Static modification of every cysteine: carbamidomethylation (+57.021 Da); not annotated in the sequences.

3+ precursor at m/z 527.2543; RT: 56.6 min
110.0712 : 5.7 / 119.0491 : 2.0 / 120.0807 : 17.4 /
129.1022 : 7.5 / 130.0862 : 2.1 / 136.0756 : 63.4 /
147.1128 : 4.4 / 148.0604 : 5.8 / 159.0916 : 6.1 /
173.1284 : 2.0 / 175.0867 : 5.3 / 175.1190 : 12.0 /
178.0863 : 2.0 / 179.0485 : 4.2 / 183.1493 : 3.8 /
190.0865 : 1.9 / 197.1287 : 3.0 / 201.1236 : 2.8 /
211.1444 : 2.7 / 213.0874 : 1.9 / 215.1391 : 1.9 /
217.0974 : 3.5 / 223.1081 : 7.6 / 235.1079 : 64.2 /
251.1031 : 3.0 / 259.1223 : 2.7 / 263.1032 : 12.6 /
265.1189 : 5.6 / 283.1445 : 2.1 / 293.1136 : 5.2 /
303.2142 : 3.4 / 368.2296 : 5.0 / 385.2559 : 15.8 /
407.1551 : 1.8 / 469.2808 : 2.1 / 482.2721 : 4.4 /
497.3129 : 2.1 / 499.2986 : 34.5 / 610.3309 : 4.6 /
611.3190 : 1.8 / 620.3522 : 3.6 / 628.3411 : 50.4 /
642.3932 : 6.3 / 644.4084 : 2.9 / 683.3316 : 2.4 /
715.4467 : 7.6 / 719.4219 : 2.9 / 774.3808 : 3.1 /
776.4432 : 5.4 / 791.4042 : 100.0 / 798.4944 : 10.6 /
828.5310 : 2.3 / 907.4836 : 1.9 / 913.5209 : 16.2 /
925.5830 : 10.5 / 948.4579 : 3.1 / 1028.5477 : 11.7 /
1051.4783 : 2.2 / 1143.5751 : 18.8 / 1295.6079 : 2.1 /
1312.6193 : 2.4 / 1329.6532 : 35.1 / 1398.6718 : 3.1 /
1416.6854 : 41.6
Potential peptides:
* YSWDDDRPLSIGR: 0.99
PTMs: none
Theoretical neutral mass: 1578.7427 Da
Error: -1.0 ppm
Intensity explained: 35%
Cleavages seen: 8 of 12
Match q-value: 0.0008
Neutral mass: 1578.741 Da
Order taken from the database: P8-G12
Peak assignments: {"136.0756": "imm(Y)", "159.0916": "imm(W)", "175.1190": "y1", "223.1081": "a2", "251.1031": "b2", "482.2721": "internal DRPL", "642.3932": "y6", "798.4944": "y7", "913.5209": "y8", "1028.5477": "y9", "1143.5751": "y10", "1312.6193": "y11-17", "1329.6532": "y11", "1398.6718": "y12-18", "1416.6854": "y12"}

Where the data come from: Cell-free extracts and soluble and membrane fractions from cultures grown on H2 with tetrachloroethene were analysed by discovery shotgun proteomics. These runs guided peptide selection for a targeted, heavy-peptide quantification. Digested with trypsin. The spectra were recorded on Orbitrap Exploris 480.